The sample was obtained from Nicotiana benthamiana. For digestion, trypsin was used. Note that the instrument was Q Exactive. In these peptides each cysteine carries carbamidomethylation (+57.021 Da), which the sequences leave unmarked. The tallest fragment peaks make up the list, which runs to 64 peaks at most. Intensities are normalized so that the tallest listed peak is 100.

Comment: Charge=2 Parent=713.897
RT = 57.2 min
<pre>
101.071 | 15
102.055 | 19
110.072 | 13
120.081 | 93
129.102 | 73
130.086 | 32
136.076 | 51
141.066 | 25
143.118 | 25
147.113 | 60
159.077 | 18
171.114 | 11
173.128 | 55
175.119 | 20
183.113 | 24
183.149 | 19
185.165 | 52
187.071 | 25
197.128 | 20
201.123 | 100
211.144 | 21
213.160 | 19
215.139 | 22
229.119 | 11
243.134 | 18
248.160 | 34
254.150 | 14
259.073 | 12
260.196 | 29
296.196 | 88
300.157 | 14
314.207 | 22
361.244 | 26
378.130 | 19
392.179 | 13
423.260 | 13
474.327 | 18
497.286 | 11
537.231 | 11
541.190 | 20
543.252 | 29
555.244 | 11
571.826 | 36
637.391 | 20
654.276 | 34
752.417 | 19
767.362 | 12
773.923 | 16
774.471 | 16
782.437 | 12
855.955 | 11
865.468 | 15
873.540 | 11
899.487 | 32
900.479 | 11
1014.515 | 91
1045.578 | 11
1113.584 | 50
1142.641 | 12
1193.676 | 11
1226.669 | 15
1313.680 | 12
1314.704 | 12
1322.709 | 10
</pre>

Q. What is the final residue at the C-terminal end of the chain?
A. Lysine, written K.

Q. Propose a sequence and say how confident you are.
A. LSLVDFDYLITK - almost certain

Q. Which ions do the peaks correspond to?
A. immonium F (120.08) | y1-18 (129.10) | y1-17 (130.09) | immonium Y (136.08) | y1 (147.11) | a2 (173.13) | b2-18 (183.11) | internal LV-28 (185.17) | internal IT-18 (197.13) | b2 (201.12) | internal LV (213.16) | internal IT (215.14) | y2 (248.16) | b3-18 (296.20) | b3 (314.21) | y3 (361.24) | internal DFD (378.13) | internal DYL (392.18) | y4 (474.33) | internal DFDY (541.19) | y5 (637.39) | y6 (752.42) | y7 (899.49) | y8 (1014.52) | y9 (1113.58) | y10 (1226.67)

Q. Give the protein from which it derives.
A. glutamate--tRNA ligase (LOC104240944, A0A1U7XT83, Nicotiana sylvestris), residues 647 to 658; number of other genes with the same peptide: 1.